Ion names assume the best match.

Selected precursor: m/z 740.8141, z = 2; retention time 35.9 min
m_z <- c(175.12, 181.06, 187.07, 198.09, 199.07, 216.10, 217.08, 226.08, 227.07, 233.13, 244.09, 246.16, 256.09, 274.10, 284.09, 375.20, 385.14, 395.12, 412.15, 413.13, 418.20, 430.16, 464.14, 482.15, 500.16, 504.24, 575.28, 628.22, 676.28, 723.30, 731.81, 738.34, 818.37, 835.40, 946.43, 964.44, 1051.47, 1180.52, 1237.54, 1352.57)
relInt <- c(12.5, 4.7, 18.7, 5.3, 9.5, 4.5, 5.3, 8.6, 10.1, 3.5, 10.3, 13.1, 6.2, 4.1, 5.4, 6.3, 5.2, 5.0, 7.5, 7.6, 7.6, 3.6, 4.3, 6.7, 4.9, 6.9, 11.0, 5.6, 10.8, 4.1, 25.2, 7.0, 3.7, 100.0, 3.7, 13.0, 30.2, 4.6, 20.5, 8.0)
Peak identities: {"y1": 175.12, "internal GE": 187.07, "internal ES-H2O": 199.07, "a2": 216.10, "internal ES": 217.08, "b2-H2O": 226.08, "b2-NH3": 227.07, "b2": 244.09, "y2": 246.16, "internal GES-H2O": 256.09, "internal GES": 274.10, "b3-NH3": 284.09, "y3": 375.20, "b4-H2O": 412.15, "b4-NH3": 413.13, "y7(2+)": 418.20, "b4": 430.16, "b5-NH3": 500.16, "y4": 504.24, "y5": 575.28, "b6-H2O": 628.22, "parent-H2O(2+)": 731.81, "y6": 738.34, "y7-NH3": 818.37, "y7": 835.40, "y8-H2O": 946.43, "y8": 964.44, "y9": 1051.47, "y10": 1180.52, "y11": 1237.54, "y12": 1352.57}
ID: QDGESEPYAEEAR (confident, 99%)
Modified residues: none; Formula: C60H89N17O27; Precursor error: +1.5 ppm; Share of listed intensity explained: 89%; Bond coverage: 12 of 12; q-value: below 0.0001; Species: Bombyx mori

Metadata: The sample comes from Bombyx mori. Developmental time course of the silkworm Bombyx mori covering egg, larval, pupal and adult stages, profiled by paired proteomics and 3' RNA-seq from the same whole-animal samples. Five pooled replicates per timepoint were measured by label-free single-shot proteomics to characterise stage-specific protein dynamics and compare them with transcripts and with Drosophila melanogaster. Conditions of this sample: material: whole animal; time: pupa, day 3 post-pupation; stage: pupa. Cleavage enzyme: trypsin. The fragmentation method was HCD, and the measurements were made on Orbitrap Exploris 480.